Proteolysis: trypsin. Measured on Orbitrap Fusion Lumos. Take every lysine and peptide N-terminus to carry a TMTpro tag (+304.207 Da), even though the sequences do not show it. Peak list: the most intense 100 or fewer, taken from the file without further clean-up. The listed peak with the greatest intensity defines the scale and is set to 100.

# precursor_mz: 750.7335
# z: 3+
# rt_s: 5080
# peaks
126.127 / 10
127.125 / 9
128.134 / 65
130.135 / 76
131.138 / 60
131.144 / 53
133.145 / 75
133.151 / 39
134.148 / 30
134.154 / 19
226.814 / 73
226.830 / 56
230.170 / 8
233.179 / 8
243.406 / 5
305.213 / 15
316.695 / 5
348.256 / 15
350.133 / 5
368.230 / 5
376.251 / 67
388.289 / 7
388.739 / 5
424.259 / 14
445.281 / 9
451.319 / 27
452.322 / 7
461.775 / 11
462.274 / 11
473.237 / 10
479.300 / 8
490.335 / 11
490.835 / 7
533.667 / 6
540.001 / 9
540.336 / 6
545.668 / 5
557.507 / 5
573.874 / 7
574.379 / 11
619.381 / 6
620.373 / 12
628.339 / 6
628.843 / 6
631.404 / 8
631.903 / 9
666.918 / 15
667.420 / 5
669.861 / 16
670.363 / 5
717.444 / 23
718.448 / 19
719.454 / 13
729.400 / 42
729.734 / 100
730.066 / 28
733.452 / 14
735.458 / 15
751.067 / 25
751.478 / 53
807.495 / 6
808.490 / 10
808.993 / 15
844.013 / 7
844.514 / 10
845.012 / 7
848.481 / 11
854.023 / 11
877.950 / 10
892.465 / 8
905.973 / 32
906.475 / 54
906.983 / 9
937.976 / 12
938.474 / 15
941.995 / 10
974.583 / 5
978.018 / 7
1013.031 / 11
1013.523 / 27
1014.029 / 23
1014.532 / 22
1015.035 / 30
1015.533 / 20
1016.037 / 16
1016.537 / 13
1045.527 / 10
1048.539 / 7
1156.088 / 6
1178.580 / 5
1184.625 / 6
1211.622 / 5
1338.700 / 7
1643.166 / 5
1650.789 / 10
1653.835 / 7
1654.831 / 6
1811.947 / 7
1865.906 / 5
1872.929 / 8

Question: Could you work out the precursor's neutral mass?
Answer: The expression (m/z − 1.00728) × 3 evaluates to 2249.179 Da.

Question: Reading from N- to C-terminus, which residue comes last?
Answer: It is lysine (K).

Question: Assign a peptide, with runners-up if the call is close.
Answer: APFLDM(+15.99)AFDEWRK [99%]

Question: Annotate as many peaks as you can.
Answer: 451.32 y1, 461.78 y4++, 1184.63 y6, 628.34 y7++, 937.98 y12++, 376.25 b1, 620.37 b3, 733.45 b4, 848.48 b5, 388.74 y3-NH3++, 905.97 y12-CH4SO++, 1048.54 b7-H2O, 348.26 a1, 729.40 prec-CH4SO+++, 305.21 intact tag, 126.13 tag reporter, 127.13 tag reporter, 128.13 tag reporter, 130.14 tag reporter, 131.14 tag reporter, 131.14 tag reporter, 133.15 tag reporter, 133.15 tag reporter, 134.15 tag reporter, 134.15 tag reporter, 452.32 y1 iso1, 462.27 y4++ iso1, 628.84 y7++ iso1, 729.73 prec-CH4SO+++ iso1, 730.07 prec-CH4SO+++ iso2, 906.48 y12-CH4SO++ iso1, 906.98 y12-CH4SO++ iso2, 938.47 y12++ iso1

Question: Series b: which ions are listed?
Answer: b1, b3, b4 and b5.

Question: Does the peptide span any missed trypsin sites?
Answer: 1 altogether: after R12.

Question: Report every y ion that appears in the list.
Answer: y1, y4, y6, y7 and y12.

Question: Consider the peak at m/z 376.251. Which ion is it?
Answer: m/z 376.251 is b1: the first residue (A), charge 1+.